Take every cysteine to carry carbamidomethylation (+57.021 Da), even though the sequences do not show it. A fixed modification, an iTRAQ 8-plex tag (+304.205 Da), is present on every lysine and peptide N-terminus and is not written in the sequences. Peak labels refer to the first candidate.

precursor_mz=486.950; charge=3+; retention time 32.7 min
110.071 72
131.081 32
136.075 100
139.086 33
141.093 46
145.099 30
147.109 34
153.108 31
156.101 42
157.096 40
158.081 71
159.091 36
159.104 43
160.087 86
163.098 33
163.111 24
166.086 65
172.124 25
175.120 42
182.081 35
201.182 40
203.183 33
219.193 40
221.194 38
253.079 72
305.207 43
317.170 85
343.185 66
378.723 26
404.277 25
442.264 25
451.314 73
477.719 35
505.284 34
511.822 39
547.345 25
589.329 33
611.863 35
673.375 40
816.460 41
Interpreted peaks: 166.086: y_1 +F, 404.277: b_1 +V, 511.822: b_4++ +KGE, 547.345: b_5++ +A, 611.863: b_6++ +E
Sequence: VKGEAEAF (very likely)
Modifications: only the fixed ones
Intensity explained: 11%
Backbone bonds with an ion: 5 of 7
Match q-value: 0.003
Protein: Flotillin-1 (C7M84_011035, A0A3R7PLU5)
Position in protein: 344-351
Protein's organism: Penaeus vannamei

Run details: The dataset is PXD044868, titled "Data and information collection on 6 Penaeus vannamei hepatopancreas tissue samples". The sample derives from Penaeus vannamei. Sample conditions: material: hepatopancreas; treatment: white spot syndrome virus infection; time: 12 h post infection. The peptides come from proteins digested with trypsin. Data acquired on Q Exactive HF.